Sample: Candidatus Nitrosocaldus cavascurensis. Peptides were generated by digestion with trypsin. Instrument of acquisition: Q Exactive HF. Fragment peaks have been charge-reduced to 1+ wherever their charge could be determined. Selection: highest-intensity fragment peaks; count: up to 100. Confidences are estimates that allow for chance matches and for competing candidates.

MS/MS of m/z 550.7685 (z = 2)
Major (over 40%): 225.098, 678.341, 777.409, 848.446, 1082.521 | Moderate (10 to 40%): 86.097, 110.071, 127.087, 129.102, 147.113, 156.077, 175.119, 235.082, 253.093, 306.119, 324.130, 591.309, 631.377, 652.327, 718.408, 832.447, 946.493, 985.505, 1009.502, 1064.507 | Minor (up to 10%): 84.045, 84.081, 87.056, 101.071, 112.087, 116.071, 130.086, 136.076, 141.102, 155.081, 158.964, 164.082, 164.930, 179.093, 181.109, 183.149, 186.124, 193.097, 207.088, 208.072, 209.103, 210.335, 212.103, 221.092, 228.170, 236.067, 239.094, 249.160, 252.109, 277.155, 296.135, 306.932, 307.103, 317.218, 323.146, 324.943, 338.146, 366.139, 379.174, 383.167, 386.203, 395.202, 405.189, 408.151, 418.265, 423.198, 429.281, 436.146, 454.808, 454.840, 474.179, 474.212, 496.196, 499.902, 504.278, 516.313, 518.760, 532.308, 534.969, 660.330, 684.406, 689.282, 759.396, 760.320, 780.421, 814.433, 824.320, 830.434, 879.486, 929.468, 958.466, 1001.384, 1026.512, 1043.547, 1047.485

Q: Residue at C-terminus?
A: R (arginine).

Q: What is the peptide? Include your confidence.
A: N(+0.98)HAVSSTLDR
Assignment confidence: 99%
Not ruled out: -

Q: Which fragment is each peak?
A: 175.119 = y1, 504.278 = y4, 591.309 = y5, 678.341 = y6, 777.409 = y7, 848.446 = y8, 985.505 = y9, 253.093 = b2, 324.130 = b3, 423.198 = b4, 386.203 = y3-17, 660.330 = y6-18, 759.396 = y7-18, 830.434 = y8-18, 235.082 = b2-18, 236.067 = b2-17, 306.119 = b3-18, 307.103 = b3-17, 405.189 = b4-18, 225.098 = a2, 296.135 = a3, 395.202 = a4, 181.109 = int(HA-28), 209.103 = int(HA), 86.097 = L/I immonium, 110.071 = H immonium, 112.087 = R-17 immonium

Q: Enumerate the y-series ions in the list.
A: y1, y4, y5, y6, y7, y8 and y9.

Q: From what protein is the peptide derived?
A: Putative peptidase M50 (NCAV_0031, A0A2K5ANL1), residues 44 to 53.

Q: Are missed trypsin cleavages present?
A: Zero missed sites.

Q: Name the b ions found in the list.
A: b2, b3 and b4.